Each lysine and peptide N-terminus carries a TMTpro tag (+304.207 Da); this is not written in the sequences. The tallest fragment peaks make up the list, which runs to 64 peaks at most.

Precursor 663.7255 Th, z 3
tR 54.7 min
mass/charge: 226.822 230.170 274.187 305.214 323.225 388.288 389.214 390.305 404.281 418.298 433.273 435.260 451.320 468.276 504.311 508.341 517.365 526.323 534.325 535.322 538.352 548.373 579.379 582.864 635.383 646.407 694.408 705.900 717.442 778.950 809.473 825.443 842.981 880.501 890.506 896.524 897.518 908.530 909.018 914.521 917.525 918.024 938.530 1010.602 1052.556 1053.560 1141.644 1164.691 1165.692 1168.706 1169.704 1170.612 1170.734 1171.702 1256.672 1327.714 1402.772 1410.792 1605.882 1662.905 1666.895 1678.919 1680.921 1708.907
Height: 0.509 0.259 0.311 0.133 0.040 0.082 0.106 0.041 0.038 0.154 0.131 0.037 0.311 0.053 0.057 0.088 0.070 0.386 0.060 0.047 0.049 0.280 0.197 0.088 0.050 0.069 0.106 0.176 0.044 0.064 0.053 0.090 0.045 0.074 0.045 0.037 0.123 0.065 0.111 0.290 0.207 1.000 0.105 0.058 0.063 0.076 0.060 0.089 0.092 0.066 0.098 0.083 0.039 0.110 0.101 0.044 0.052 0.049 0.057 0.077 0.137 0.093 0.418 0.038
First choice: QAKDIMDAGK
Match confidence: secure, 99%
Close rivals: n/a
Calculated mass: 1988.1546 Da
Cleavages seen: 9 of 9
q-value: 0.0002
Residues whose order the peaks leave open: none
Peak assignments: 526.32: b4^2 | 451.32: y1 | 579.38: y3 | 705.90: b7^2 | 305.21: whole tag | 433.27: b1 | 694.41: y4 | 938.53: y6 | 825.44: y5 | 582.86: b5^2 | 508.34: y2 | 1053.56: y7 | 778.95: y9^2 | 504.31: b2 | 1410.79: b7

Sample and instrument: Digestion of the proteins employed trypsin. For these measurements the instrument was Orbitrap Fusion Lumos.